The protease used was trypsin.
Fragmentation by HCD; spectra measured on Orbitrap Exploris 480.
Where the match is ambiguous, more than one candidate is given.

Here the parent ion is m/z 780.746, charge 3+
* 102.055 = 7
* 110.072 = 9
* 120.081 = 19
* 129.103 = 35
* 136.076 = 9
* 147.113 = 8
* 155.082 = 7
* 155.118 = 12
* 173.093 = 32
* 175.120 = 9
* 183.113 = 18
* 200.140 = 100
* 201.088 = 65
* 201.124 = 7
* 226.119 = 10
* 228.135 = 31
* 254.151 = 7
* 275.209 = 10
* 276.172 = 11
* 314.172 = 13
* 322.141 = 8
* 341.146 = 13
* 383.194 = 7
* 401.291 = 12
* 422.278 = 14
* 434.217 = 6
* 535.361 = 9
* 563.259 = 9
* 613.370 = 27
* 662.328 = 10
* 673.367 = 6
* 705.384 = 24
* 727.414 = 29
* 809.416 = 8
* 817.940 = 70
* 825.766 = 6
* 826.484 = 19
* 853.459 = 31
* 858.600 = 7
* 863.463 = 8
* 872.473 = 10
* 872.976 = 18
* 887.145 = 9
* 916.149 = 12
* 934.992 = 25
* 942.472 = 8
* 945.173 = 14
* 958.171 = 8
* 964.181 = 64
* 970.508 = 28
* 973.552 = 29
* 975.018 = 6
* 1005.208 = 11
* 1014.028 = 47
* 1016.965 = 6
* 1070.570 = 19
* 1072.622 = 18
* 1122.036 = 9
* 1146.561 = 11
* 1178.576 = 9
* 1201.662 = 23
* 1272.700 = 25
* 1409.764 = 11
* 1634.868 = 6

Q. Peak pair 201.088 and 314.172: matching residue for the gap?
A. Gap 113.084: leucine or isoleucine (L/I), residue mass 113.084.

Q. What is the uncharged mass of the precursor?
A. Neutral mass: 2339.216 Da; formula: (m/z − 1.00728) × 3.

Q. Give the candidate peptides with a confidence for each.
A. {"AELSAYAPQHAEVFVNPDIIR": "firm"}

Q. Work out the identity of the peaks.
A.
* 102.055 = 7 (E immonium)
* 110.072 = 9 (H immonium)
* 120.081 = 19 (F immonium)
* 129.103 = 35 (unassigned)
* 136.076 = 9 (Y immonium)
* 147.113 = 8 (unassigned)
* 155.082 = 7 (unassigned)
* 155.118 = 12 (unassigned)
* 173.093 = 32 (a_2)
* 175.120 = 9 (y_1)
* 183.113 = 18 (internal-LS-H2O)
* 200.140 = 100 (unassigned)
* 201.088 = 65 (b_2)
* 201.124 = 7 (internal-LS)
* 226.119 = 10 (internal-PQ)
* 228.135 = 31 (unassigned)
* 254.151 = 7 (unassigned)
* 275.209 = 10 (unassigned)
* 276.172 = 11 (unassigned)
* 314.172 = 13 (b_3)
* 322.141 = 8 (internal-SAY)
* 341.146 = 13 (unassigned)
* 383.194 = 7 (b_4-H2O)
* 401.291 = 12 (y_3)
* 422.278 = 14 (unassigned)
* 434.217 = 6 (internal-APQH)
* 535.361 = 9 (unassigned)
* 563.259 = 9 (internal-PQHAE)
* 613.370 = 27 (y_5)
* 662.328 = 10 (internal-PQHAEV)
* 673.367 = 6 (unassigned)
* 705.384 = 24 (y_12(2+))
* 727.414 = 29 (y_6)
* 809.416 = 8 (unassigned)
* 817.940 = 70 (y_14(2+))
* 825.766 = 6 (unassigned)
* 826.484 = 19 (y_7)
* 853.459 = 31 (y_15(2+))
* 858.600 = 7 (unassigned)
* 863.463 = 8 (unassigned)
* 872.473 = 10 (unassigned)
* 872.976 = 18 (unassigned)
* 887.145 = 9 (unassigned)
* 916.149 = 12 (unassigned)
* 934.992 = 25 (y_16(2+))
* 942.472 = 8 (unassigned)
* 945.173 = 14 (unassigned)
* 958.171 = 8 (unassigned)
* 964.181 = 64 (unassigned)
* 970.508 = 28 (y_17(2+))
* 973.552 = 29 (y_8)
* 975.018 = 6 (unassigned)
* 1005.208 = 11 (unassigned)
* 1014.028 = 47 (y_18(2+))
* 1016.965 = 6 (unassigned)
* 1070.570 = 19 (y_19(2+))
* 1072.622 = 18 (y_9)
* 1122.036 = 9 (unassigned)
* 1146.561 = 11 (unassigned)
* 1178.576 = 9 (unassigned)
* 1201.662 = 23 (y_10)
* 1272.700 = 25 (y_11)
* 1409.764 = 11 (y_12)
* 1634.868 = 6 (y_14)

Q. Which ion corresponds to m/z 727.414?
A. The ion at m/z 727.414 is y_6, corresponding to the last 6 residues (NPDIIR), charge 1+.